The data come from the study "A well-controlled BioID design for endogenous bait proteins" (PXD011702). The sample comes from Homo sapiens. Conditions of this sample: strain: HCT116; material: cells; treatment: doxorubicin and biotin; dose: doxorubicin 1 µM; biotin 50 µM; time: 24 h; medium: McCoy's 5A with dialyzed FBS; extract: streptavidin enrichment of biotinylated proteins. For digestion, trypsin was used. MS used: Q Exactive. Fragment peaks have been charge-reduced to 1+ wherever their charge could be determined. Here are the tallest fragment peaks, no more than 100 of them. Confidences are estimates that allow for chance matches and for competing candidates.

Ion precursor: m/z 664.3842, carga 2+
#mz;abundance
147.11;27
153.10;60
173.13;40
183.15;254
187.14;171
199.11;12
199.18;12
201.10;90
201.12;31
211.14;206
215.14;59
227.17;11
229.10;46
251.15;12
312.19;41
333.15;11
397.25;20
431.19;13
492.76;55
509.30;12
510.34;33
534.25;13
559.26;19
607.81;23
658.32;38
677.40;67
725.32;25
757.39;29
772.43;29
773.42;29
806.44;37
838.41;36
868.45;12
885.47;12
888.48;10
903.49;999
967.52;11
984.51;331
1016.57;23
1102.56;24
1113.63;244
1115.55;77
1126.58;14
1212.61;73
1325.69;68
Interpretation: TLPLPEGFQVVK
Estimated probability: 0.99
Close rivals: none
PTMs: none; Molecular formula: C63H102N14O17; Precursor error: -0.7 ppm; Matched intensity: 64%; Bonds covered: 6 of 11; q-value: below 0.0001; Source protein: Transcriptional repressor CTCF (CTCF, P49711); Precursor neutral mass: 1326.754 Da; Stretches of unproven order: T1-L2, G7-V11
Matched peaks: y1 (147.11); int. LP-CO (183.15); a2 (187.14); int. LP (211.14); b2 (215.14); b3 (312.19); int. GFQ (333.15); int. PEGF (431.19); int. PEGFQV (658.32); y6 (677.40); y7 (806.44); y8-H2O (885.47); y8 (903.49); y9 (1016.57); y10 (1113.63)